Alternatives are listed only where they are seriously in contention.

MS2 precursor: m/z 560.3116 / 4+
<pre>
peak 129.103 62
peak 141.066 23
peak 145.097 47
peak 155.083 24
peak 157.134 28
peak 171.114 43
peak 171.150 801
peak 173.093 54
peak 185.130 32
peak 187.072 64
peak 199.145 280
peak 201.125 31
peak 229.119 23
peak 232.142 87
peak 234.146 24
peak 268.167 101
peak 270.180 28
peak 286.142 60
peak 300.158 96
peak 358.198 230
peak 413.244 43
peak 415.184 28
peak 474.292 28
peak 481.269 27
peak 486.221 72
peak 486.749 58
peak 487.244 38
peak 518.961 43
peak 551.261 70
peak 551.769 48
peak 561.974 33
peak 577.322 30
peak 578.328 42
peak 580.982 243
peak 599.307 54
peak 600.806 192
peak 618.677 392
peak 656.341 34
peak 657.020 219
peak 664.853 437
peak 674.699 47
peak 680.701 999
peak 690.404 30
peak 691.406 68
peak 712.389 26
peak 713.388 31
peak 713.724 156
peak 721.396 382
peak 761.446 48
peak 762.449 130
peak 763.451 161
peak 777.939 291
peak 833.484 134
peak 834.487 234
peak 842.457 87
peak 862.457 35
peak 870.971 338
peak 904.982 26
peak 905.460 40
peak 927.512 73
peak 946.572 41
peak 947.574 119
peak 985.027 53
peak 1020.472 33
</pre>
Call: VVADLGELIKVEQEPRTEGR (confidence 0.99)
Modified residues: none
Calculated mass: 2237.2016 Da
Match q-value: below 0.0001
Order taken from the database: V11-E12, Q13-E14, P15-E18, G19-R20
Explained peaks:
<pre>
peak 129.103 62 none
peak 141.066 23 none
peak 145.097 47 none
peak 155.083 24 none
peak 157.134 28 none
peak 171.114 43 int. VA
peak 171.150 801 a2
peak 173.093 54 none
peak 185.130 32 none
peak 187.072 64 int. AD
peak 199.145 280 b2
peak 201.125 31 int. DL-28
peak 229.119 23 int. DL
peak 232.142 87 y2
peak 234.146 24 none
peak 268.167 101 none
peak 270.180 28 b3
peak 286.142 60 int. VAD
peak 300.158 96 int. ADL
peak 358.198 230 y6(2+)
peak 413.244 43 int. LGEL
peak 415.184 28 int. DLGE
peak 474.292 28 none
peak 481.269 27 y12(3+)
peak 486.221 72 int. VEQE
peak 486.749 58 y8(2+)
peak 487.244 38 none
peak 518.961 43 y13(3+)
peak 551.261 70 none
peak 551.769 48 none
peak 561.974 33 y14(3+)
peak 577.322 30 none
peak 578.328 42 none
peak 580.982 243 y15(3+)
peak 599.307 54 none
peak 600.806 192 y10(2+)
peak 618.677 392 y16(3+)
peak 656.341 34 y11-17(2+)
peak 657.020 219 y17(3+)
peak 664.853 437 y11(2+)
peak 674.699 47 none
peak 680.701 999 y18(3+)
peak 690.404 30 none
peak 691.406 68 none
peak 712.389 26 y12-18(2+)
peak 713.388 31 none
peak 713.724 156 y19(3+)
peak 721.396 382 y12(2+)
peak 761.446 48 none
peak 762.449 130 none
peak 763.451 161 none
peak 777.939 291 y13(2+)
peak 833.484 134 none
peak 834.487 234 none
peak 842.457 87 y14(2+)
peak 862.457 35 y15-17(2+)
peak 870.971 338 y15(2+)
peak 904.982 26 none
peak 905.460 40 none
peak 927.512 73 y16(2+)
peak 946.572 41 none
peak 947.574 119 none
peak 985.027 53 y17(2+)
peak 1020.472 33 none
</pre>

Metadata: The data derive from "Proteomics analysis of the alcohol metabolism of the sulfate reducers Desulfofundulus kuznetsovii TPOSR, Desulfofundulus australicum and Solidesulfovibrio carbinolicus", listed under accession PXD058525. Sample details: material: cells; genotype: wild type; treatment: electron donor: ethanol; dose: 20 mM; medium: sulfate basal medium with cobalt and vitamin B12; time: mid-exponential phase. The protease used was trypsin. Tandem mass spectra were obtained on Orbitrap Exploris 480 by means of HCD fragmentation.